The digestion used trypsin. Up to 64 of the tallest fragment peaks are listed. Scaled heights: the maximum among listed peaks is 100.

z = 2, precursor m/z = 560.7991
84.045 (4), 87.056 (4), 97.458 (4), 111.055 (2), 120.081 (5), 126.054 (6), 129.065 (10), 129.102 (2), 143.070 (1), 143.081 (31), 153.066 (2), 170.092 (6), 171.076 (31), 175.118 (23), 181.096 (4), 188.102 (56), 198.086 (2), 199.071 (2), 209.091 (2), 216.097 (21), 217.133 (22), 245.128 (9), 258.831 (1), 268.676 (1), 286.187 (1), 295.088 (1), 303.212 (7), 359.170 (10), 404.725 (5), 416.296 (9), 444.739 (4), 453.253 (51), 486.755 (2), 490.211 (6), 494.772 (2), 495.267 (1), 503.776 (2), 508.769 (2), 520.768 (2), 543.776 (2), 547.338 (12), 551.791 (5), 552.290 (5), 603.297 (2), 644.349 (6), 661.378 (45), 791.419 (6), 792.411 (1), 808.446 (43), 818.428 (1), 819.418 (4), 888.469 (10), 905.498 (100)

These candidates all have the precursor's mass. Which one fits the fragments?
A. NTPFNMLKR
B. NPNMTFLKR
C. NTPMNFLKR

(A)
A count of matched b and y ions gives 11 for A, 4 for B and 9 for C.

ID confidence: 0.99
Fragment assignments:
a1	87.056
F immonium	120.081
y1	175.118
a2	188.102
b2-H2O	198.086
b2-NH3	199.071
b2	216.097
internal-PF-CO	217.133
internal-PF	245.128
y2-NH3	286.187
y2	303.212
internal-PFN	359.170
y6++	404.725
y3	416.296
y7-NH3++	444.739
y7++	453.253
internal-PFNM	490.211
y8-H2O++	494.772
y8-NH3++	495.267
y8++	503.776
y4	547.338
p-H2O++	551.791
p-H2O++ 13C	552.290
internal-PFNML	603.297
y5-NH3	644.349
y5	661.378
y6-NH3	791.419
y6	808.446
y7-NH3	888.469
y7	905.498